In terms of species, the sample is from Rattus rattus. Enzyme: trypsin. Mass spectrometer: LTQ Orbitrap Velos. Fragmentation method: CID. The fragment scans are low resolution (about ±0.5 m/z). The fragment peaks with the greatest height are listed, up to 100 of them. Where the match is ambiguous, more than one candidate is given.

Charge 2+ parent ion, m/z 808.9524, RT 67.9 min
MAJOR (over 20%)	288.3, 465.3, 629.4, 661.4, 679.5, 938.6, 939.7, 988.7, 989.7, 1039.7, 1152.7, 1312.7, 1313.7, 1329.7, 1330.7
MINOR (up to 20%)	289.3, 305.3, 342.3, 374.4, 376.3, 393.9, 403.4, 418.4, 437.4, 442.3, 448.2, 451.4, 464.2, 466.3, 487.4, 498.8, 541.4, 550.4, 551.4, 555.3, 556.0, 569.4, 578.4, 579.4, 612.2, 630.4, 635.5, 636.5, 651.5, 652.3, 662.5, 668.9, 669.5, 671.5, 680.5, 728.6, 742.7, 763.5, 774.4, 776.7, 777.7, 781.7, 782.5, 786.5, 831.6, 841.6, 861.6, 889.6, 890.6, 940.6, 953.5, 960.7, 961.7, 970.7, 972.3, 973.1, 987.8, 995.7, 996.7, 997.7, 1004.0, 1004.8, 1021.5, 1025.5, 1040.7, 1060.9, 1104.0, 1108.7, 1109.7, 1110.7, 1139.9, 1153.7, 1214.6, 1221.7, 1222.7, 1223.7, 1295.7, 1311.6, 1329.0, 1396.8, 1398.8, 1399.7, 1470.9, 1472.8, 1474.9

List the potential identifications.
1) (itraq8)-C(cam)LTPLVPEDLR	very strong

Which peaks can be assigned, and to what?
y2 = 288.3 | y3 = 403.4 | y5 = 629.4 | y6 = 728.6 | y7 = 841.6 | y8 = 938.6 | y9 = 1039.7 | y10 = 1152.7 | b1 = 465.3 | b2 = 578.4 | b3 = 679.5 | b5 = 889.6 | b6 = 988.7 | b9 = 1329.7 | b3-H2O = 661.4 | b6-H2O = 970.7 | a1 = 437.4 | a2 = 550.4 | a3 = 651.5 | a5 = 861.6 | a6 = 960.7 | b1 13C = 466.3 | b2 13C = 579.4 | y5 13C = 630.4 | b3 13C = 680.5 | b5 13C = 890.6 | y8 13C = 939.7 | b6 13C = 989.7 | y9 13C = 1040.7 | y10 13C = 1153.7 | b9 13C = 1330.7